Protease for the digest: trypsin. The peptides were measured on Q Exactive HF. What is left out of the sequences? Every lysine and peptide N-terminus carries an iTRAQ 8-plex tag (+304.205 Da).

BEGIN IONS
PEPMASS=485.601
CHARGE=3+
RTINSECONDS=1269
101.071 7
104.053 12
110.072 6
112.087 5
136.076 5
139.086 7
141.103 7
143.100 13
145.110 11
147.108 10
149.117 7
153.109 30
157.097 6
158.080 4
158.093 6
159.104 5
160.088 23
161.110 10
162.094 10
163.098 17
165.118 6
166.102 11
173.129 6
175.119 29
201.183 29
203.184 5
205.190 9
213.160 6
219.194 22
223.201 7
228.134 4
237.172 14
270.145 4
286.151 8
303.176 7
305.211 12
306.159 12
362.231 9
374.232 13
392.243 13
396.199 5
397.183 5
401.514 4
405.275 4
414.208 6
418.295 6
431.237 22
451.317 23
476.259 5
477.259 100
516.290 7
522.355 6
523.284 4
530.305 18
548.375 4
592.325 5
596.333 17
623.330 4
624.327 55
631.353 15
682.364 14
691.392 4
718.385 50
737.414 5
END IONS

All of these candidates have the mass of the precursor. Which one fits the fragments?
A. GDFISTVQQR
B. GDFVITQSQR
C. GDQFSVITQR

Candidate A. Matching the b and y ions to the spectrum gives 10 for A, 5 for B and 4 for C.

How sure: 99%
Matched peaks: {"imm. Q": 101.071, "imm. R-NH3": 112.087, "y1-NH3": 158.093, "y1": 175.119, "internal-VQ": 228.134, "y2-NH3": 286.151, "y2": 303.176, "cleaved tag": 305.211, "b1": 362.231, "y3-NH3": 414.208, "y3": 431.237, "b2": 477.259, "y4": 530.305, "a3": 596.333, "b3": 624.327, "y5": 631.353, "y6": 718.385, "b4": 737.414}